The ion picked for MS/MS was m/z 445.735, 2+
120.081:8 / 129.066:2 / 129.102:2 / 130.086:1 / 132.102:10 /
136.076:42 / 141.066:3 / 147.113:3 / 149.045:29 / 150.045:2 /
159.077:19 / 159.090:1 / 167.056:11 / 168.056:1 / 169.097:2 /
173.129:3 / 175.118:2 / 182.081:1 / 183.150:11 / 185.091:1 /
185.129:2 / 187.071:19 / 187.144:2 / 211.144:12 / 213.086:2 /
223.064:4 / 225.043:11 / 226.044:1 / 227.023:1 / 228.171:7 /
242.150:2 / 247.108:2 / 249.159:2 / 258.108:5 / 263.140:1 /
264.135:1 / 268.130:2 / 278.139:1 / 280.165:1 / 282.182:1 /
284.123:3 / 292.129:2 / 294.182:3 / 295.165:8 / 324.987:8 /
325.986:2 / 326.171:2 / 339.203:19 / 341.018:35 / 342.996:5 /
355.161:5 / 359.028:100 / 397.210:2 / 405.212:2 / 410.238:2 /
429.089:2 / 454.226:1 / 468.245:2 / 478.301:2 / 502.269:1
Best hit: ALGPEEFK (medium)
Neutral mass: 889.455 Da
Matched peaks: 147.113 y1 +K, 294.182 y2 +F, 185.129 b2 +AL, 242.150 b3 +G, 339.203 b4 +P, 468.245 b5 +E, 129.102 y1-H2O, 130.086 y1-NH3, 405.212 y3-H2O, 120.081 immonium F

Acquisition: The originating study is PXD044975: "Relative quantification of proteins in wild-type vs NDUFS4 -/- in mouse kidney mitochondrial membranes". The sample originates from Mus musculus. Recorded for this sample: material: kidney mitochondrial membranes; genotype: Ndufs4 knockout (-/-); health: Leigh syndrome model; time: age 4-5 weeks. Peptides were produced with trypsin as the protease. For these measurements the instrument was Q Exactive HF and fragmentation was done by HCD.